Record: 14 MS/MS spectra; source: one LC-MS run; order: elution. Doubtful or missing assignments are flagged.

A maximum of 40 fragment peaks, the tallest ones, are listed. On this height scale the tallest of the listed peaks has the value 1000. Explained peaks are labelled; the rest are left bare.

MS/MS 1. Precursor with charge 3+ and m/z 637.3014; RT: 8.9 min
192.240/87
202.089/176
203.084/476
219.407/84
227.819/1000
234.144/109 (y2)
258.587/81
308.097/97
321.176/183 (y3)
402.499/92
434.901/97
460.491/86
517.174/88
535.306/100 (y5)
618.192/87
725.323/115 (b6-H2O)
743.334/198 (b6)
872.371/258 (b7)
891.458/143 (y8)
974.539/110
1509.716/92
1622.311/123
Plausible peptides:
1. ELRDNDEFNQNTISSK	very likely, 90%
Order not fixed by the main ion series: E1-D6, N9-N11, T12-I13, S15-K16

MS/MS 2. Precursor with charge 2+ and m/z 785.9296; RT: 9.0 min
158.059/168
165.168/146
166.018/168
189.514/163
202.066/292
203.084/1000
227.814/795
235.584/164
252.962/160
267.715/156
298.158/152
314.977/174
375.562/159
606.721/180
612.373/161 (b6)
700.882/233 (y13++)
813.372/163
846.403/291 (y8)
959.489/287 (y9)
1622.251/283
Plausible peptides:
1. AVKEALIAQGVNSDR	toss-up, 60%

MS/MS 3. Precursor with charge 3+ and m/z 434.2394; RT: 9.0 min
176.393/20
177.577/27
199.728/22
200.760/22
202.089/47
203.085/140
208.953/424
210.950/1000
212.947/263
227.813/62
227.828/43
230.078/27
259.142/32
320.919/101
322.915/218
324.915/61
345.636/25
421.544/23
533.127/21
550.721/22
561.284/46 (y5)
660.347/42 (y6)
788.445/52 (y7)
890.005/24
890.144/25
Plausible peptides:
1. LNDAVKVTMGPR	very likely, 90%
From protein: Chaperonin GroEL (groEL, O69289)
Residues: 22-33
Order not fixed by the main ion series: L1-V5, T8-R12

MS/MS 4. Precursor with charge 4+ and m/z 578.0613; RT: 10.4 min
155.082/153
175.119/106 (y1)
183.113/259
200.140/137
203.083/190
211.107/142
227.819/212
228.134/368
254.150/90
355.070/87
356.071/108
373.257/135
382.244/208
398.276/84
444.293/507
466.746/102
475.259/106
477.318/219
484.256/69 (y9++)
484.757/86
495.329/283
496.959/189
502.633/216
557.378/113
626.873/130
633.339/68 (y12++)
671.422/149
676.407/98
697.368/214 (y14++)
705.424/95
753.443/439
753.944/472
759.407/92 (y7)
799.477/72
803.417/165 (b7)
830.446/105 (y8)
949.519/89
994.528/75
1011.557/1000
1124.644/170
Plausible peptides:
1. GFRINTNIGALNAHANSVVNAR	very likely, 90%
Order not fixed by the main ion series: G1-N7, G9-A10, L11-A13, N16-A21

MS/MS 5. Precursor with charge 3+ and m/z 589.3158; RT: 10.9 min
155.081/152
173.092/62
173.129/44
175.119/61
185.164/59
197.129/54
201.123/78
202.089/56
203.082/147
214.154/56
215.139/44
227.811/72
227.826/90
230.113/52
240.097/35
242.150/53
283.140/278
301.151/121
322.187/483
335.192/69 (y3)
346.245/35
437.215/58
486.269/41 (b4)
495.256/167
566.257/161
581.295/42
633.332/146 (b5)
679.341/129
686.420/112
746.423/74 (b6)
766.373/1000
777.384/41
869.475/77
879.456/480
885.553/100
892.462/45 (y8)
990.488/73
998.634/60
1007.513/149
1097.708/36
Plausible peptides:
1. SREIFLQEDSLITSK	very likely, 90%
Order not fixed by the main ion series: S1-I4, E8-I12, T13-K15

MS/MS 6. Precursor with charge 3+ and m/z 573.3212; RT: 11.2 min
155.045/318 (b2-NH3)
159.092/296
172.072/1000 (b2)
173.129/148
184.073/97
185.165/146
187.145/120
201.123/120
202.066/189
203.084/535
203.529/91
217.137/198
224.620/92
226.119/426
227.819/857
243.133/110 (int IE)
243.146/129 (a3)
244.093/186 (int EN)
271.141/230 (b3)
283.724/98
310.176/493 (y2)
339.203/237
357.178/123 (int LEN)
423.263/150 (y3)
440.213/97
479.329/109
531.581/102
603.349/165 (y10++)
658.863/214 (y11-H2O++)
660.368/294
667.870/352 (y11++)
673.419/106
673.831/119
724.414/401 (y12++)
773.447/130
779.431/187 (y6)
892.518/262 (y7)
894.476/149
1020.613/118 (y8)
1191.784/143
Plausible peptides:
1. GNVIEANKLENLIYK	near certain, 99%
Order not fixed by the main ion series: G1-N2, A6-N7, E10-L12, Y14-K15

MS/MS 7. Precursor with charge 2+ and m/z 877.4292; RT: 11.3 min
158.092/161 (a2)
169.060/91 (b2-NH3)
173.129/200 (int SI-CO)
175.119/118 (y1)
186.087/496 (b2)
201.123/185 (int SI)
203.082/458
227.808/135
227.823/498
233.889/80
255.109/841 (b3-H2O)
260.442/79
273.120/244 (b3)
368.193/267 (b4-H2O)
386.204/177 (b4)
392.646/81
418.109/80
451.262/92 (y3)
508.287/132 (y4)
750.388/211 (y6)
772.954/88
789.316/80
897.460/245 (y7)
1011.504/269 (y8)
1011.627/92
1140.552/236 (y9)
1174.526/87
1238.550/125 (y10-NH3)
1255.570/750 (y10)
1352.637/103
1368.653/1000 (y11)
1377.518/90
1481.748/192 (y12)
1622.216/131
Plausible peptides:
1. NASIIDENFNQGLYR	near certain, 99%
Order not fixed by the main ion series: N1-A2, N10-Q11, L13-Y14

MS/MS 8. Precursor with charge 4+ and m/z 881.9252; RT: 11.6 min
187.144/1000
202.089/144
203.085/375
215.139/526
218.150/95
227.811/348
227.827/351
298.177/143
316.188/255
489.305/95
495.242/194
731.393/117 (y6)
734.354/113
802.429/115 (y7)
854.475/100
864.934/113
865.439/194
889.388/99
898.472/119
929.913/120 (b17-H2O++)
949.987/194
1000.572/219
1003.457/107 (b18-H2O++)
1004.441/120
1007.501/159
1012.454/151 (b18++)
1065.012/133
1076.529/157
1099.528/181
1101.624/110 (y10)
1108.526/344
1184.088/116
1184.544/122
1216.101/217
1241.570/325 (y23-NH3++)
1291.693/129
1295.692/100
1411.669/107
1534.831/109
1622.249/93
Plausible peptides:
1. LVHPNDHVNMSQSSNDTFPTAMSIVAVEQVEK	toss-up, 60%

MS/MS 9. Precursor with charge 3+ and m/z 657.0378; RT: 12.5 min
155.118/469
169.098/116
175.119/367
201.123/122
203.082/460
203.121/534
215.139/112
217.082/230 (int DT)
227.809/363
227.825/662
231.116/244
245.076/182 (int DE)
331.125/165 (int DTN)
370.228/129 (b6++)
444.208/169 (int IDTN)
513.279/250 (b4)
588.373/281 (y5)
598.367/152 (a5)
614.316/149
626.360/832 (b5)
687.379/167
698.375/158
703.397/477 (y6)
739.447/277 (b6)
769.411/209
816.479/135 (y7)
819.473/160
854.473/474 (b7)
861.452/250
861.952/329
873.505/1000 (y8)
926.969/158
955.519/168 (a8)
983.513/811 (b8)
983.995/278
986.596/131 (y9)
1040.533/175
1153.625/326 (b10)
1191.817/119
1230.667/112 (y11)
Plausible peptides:
1. LRDQLIDELGIDTNLIK	near certain, 99%
Order not fixed by the main ion series: L1-Q4, T13-K17

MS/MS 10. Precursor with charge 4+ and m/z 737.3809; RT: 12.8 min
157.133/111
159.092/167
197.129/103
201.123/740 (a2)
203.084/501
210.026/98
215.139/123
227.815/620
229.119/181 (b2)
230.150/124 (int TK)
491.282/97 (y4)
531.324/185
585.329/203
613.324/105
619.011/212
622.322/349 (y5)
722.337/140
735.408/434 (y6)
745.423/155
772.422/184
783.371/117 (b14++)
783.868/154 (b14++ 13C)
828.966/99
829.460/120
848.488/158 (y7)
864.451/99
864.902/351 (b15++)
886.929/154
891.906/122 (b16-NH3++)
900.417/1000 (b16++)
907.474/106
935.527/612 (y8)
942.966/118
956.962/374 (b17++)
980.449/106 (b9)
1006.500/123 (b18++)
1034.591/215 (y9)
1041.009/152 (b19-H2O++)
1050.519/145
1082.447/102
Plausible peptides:
1. DIQNSVAHDQRTAEYAIVSLIMDTKK	very likely, 90%
Order not fixed by the main ion series: D1-I2, Q3-D9, Q10-E14, D23-K26

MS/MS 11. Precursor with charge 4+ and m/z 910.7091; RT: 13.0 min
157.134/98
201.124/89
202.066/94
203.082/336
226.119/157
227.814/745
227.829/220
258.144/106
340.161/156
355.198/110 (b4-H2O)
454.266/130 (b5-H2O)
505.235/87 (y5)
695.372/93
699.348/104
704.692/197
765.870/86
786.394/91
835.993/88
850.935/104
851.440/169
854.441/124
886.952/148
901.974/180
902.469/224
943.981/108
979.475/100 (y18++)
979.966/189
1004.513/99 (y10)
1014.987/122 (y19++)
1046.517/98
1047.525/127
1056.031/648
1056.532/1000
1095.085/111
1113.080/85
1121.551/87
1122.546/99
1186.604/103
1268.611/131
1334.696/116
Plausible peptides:
1. ATVTVIEDQGNLGSLLAGEEIFYTNGSKLNGDTGR	toss-up, 60%

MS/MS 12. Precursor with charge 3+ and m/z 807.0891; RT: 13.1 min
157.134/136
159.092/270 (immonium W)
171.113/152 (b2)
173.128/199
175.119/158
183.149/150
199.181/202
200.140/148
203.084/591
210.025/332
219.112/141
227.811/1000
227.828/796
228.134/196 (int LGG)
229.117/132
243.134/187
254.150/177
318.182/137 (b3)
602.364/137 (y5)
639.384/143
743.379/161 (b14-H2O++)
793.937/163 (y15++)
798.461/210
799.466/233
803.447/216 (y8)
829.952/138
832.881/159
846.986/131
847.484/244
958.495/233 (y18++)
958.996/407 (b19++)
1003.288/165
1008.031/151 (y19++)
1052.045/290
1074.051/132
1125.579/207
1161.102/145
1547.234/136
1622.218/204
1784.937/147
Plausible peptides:
1. VAFSVEEAVENAKELGGSVWAVK	very likely, 90%
From protein: Succinate--CoA ligase [ADP-forming] subunit beta (sucC, A0A6C7UM56)
Residues: 24-46
Order not fixed by the main ion series: V1-A2, E6-A8, V9-L15, G16-S18, W20-K23

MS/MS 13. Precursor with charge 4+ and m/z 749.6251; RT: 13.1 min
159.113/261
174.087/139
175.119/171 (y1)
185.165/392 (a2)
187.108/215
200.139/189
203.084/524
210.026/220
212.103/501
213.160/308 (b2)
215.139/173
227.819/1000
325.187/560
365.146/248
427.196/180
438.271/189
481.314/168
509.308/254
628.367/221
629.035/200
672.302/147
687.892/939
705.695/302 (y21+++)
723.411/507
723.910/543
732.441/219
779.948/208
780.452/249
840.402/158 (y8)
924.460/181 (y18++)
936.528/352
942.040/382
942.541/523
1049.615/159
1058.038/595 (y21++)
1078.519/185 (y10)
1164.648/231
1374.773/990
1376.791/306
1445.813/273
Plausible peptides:
1. VLMQDFFPAVEAAKEAGITHFEFGGGAR	toss-up, 60%

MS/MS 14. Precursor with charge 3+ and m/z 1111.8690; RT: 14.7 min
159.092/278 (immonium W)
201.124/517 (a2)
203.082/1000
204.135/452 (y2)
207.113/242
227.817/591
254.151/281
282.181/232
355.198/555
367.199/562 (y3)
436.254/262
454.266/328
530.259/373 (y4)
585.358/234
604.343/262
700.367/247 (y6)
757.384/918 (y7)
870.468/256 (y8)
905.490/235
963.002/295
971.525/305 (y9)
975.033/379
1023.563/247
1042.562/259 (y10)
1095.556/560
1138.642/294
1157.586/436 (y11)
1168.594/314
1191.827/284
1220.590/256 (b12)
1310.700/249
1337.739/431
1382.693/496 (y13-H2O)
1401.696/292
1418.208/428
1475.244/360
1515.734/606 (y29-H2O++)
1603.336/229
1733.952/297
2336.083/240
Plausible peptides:
1. DLGNGNGNFFALNGSIEVNGWDATLGGLYYGK	very likely, 90%
Order not fixed by the main ion series: D1-L12, N13-W21, G27-L28, G31-K32

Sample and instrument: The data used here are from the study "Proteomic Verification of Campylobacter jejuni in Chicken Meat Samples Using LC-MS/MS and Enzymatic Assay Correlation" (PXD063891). The specimen is from Campylobacter jejuni. Bacterial colonies isolated from retail chicken meat, screened with a chromogenic hippuricase assay for Campylobacter jejuni, were analysed by shotgun proteomics to verify species identity. Isolates with both positive and negative enzymatic results were included. The sample: material: bacterial colonies isolated from retail chicken meat; medium: selective agar, microaerobic, 37 °C; extract: whole-cell lysate, in-gel trypsin digest. Digestion: trypsin. What were the spectra measured on? Orbitrap Exploris 240.